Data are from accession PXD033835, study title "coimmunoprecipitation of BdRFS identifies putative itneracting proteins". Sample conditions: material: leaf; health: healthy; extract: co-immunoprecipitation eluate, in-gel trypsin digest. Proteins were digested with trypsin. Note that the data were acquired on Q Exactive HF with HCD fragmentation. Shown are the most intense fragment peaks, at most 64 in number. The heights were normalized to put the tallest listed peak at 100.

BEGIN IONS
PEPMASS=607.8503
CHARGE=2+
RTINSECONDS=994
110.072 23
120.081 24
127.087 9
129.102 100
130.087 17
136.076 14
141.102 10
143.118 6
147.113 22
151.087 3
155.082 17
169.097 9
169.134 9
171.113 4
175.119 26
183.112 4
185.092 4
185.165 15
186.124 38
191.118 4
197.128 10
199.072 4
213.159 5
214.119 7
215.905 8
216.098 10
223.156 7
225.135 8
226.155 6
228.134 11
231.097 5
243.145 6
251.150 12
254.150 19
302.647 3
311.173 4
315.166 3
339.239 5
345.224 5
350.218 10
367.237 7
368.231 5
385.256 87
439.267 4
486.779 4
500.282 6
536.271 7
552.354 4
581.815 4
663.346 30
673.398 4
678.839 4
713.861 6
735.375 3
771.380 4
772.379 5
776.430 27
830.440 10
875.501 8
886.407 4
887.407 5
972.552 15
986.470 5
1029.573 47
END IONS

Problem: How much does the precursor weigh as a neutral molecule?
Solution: 1213.686 Da, which is the difference m/z − 1.00728 multiplied by 2.

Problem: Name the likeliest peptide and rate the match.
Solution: GKGPVIYDPLR, probability 99%

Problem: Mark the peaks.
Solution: y3 (385.26), y9 (1029.57), b2 (186.12), y5 (663.35), y6 (776.43), y1 (175.12), internal GPV (254.15), internal GP (155.08), y8 (972.55), internal VI-CO (185.17), imm(Y) (136.08), internal PV (197.13), b8 (830.44), b2-NH3 (169.10), internal PV-CO (169.13), internal GP-CO (127.09), b3-H2O (225.14), y7 (875.50), y4 (500.28), b3 (243.15), y3-NH3 (368.23), internal VI (213.16), b6 (552.35), y8^2 (486.78), b5 (439.27)

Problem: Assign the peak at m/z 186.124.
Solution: m/z 186.124 is due to b2, that is, the first 2 residues (GK), charge 1+.